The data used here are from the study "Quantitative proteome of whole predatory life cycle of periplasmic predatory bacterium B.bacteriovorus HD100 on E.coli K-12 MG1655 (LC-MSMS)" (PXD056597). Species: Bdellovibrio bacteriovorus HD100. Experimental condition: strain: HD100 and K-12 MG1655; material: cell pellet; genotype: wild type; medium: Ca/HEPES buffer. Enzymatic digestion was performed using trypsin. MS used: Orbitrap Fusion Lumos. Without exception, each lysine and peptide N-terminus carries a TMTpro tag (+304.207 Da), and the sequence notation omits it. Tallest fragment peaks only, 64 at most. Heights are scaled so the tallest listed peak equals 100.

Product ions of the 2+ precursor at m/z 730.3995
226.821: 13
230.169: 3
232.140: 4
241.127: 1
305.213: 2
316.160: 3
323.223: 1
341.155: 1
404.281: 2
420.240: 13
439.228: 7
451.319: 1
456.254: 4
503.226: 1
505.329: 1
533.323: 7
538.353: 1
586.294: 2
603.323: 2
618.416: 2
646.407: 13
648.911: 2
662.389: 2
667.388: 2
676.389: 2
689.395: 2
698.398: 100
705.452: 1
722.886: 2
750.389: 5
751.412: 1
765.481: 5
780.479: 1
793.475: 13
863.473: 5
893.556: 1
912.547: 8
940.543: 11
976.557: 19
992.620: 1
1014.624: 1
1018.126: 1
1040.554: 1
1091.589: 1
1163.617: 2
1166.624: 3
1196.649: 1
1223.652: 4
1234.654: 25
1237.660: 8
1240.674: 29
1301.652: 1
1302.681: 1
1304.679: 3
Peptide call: DIIFFPTM[+15.9949]R
Conf.: almost certain, 99%
Modified residues: oxidation on M8 | Precursor mass error: -1.4 ppm | Intensity explained: 60% | Taxon: Bdellovibrio bacteriovorus | Neutral mass: 1458.784 Da | Stretches of unproven order: P6-R9
Ion assignments:
* 305.21 = cleaved tag
* 420.24 = b1
* 456.25 = y4-CH4SO
* 503.23 = y4-NH3
* 505.33 = a2
* 533.32 = b2
* 603.32 = y5-CH4SO
* 618.42 = a3
* 646.41 = b3
* 698.40 = p-CH4SO^2
* 750.39 = y6-CH4SO
* 765.48 = a4
* 793.48 = b4
* 863.47 = y7-CH4SO
* 912.55 = a5
* 940.54 = b5
* 976.56 = y8-CH4SO
* 1040.55 = y8